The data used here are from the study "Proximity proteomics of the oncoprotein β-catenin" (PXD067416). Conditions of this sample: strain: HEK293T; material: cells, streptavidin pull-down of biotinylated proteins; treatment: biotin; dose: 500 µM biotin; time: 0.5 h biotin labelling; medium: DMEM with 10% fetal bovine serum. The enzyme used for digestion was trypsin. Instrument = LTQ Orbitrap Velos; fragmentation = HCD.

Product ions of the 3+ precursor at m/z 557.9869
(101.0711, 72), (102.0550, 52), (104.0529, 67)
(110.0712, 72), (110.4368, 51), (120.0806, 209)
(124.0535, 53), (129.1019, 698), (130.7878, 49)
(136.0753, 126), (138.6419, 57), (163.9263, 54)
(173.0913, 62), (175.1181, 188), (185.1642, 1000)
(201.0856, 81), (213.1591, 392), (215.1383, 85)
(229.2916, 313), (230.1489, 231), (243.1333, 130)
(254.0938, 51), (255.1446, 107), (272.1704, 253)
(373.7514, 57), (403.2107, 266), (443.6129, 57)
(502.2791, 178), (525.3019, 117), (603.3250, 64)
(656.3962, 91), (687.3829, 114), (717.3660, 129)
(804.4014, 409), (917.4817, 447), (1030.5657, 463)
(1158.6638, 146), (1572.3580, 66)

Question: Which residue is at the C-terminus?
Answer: It is arginine (R).

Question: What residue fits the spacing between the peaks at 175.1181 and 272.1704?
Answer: The gap is 97.0523, which matches proline (P), residue mass 97.0528.

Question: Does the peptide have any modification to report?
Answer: Modifications to report: none.

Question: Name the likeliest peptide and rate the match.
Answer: VLEATKLLSNTVMPR [secure, 99%]

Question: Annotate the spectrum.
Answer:
immonium E	102.0550
immonium M	104.0529
internal-AT	173.0913
y1	175.1181
a2	185.1642
internal-EA	201.0856
b2	213.1591
internal-LE-CO	215.1383
internal-TK	230.1489
internal-LE	243.1333
y2-NH3	255.1446
y2	272.1704
y3	403.2107
y4	502.2791
y5	603.3250
y6	717.3660
y7	804.4014
y8	917.4817
y9	1030.5657
y10	1158.6638

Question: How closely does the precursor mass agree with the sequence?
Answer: Theoretical m/z = 557.9869, thus error = 0.0 ppm.